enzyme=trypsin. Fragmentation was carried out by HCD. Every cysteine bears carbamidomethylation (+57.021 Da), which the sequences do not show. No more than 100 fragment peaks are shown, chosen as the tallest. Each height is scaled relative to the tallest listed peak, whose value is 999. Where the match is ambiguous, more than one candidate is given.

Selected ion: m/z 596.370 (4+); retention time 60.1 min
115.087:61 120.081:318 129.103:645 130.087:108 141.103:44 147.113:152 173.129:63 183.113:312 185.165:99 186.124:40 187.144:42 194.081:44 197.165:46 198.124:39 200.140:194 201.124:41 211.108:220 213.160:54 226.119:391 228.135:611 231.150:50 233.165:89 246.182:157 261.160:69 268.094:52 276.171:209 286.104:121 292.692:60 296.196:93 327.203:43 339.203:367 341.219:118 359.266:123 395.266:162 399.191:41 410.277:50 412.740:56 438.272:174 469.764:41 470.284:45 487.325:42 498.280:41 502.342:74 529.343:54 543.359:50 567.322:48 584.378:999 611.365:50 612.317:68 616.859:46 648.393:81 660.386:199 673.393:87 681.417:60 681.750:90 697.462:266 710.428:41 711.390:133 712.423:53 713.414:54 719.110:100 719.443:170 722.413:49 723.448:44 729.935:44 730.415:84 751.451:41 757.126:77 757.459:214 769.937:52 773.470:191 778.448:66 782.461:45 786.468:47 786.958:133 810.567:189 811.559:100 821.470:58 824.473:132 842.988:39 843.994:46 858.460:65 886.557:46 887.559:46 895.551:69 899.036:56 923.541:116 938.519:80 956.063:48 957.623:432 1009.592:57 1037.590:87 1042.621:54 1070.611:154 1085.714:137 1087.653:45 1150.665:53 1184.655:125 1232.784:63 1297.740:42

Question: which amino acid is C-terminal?
Lysine, written K.

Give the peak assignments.
y1 +K: 147.11
y2 +V: 246.18
y3 +I: 359.27
y4 +Q: 487.33
y5 +P: 584.38
y5++: 292.69
y6 +I: 697.46
y8 +FI: 957.62
y9 +K: 1085.71
y9++: 543.36
y10 +F: 1232.78
y12++ +NV: 723.45
y16+++: 648.39
y17+++ +V: 681.42
y18+++ +L: 719.11
y19+++ +N: 757.13
b2 +LN: 228.14
b3 +L: 341.22
b10: 1150.67
b11 +F: 1297.74
b13++ +KF: 786.96
y1-H2O: 129.10
y1-NH3: 130.09
b2-NH3: 211.11
b7-NH3: 821.47
b10-NH3++: 567.32
b13-NH3++: 778.45
a2: 200.14
int. LV-CO: 185.17
int. PQ-CO: 198.12
int. LV: 213.16
int. PQ: 226.12
int. FI-CO: 233.17
int. FI: 261.16
int. FK: 276.17
int. NLV: 327.20
int. IPQ: 339.20
int. PQIV: 438.27
int. VQRN: 498.28
int. KFII: 502.34
immonium F: 120.08
y17+++ 13C: 681.75
y18+++ 13C: 719.44

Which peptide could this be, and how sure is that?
{"LNLVQRNVNVFKFIIPQIVK": "90%"}